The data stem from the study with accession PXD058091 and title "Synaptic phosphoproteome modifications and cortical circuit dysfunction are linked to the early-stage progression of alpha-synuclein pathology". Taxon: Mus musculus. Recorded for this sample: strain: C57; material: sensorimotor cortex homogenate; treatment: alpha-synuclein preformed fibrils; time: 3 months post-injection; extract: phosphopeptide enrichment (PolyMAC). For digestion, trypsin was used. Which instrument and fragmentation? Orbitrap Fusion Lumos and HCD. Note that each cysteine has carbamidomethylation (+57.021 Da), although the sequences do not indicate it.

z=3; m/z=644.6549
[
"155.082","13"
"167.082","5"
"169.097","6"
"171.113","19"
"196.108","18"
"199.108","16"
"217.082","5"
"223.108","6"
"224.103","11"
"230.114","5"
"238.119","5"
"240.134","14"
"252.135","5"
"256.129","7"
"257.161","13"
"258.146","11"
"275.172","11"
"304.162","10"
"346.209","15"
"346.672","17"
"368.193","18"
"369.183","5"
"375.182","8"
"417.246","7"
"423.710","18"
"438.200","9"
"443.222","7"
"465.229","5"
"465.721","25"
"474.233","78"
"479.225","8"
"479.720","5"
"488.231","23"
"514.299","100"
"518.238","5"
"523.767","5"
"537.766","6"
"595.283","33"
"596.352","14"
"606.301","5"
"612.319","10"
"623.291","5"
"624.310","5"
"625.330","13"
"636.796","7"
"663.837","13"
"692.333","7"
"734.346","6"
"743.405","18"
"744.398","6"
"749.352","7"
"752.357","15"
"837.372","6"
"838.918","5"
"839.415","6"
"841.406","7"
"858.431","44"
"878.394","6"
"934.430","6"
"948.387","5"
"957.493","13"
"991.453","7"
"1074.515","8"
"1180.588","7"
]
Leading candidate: TPGPPSSQGS(-18.01)PVDTQPAAQK [70%]; else TPGPPS(-18.01)SQGSPVDTQPAAQK [5%]; else TPGPPSS(-18.01)QGSPVDTQPAAQK [5%]
Localization is not certain.
Protein: Synaptojanin-1 (Synj1, Q8CHC4)
Position in protein: 1075-1094
Marked peaks (top candidate): [(275.172, "y2"), (346.209, "y3"), (417.246, "y4"), (514.299, "y5"), (743.405, "y7"), (858.431, "y8"), (957.493, "y9"), (1180.588, "y12"), (838.918, "y17²⁺"), (199.108, "b2"), (256.129, "b3"), (752.357, "b8"), (878.394, "b10"), (1074.515, "b12"), (257.161, "y2-H2O"), (258.146, "y2-NH3"), (625.330, "y6-NH3"), (841.406, "y8-NH3"), (238.119, "b3-H2O"), (734.346, "b8-H2O"), (171.113, "a2"), (155.082, "internal PG"), (167.082, "internal S(-18.01)P"), (169.097, "internal PA"), (217.082, "internal DT"), (224.103, "internal GS(-18.01)P"), (230.114, "internal TQ"), (240.134, "internal PAA"), (252.135, "internal PGP"), (368.193, "internal QPAA"), (839.415, "y17²⁺ M+1")]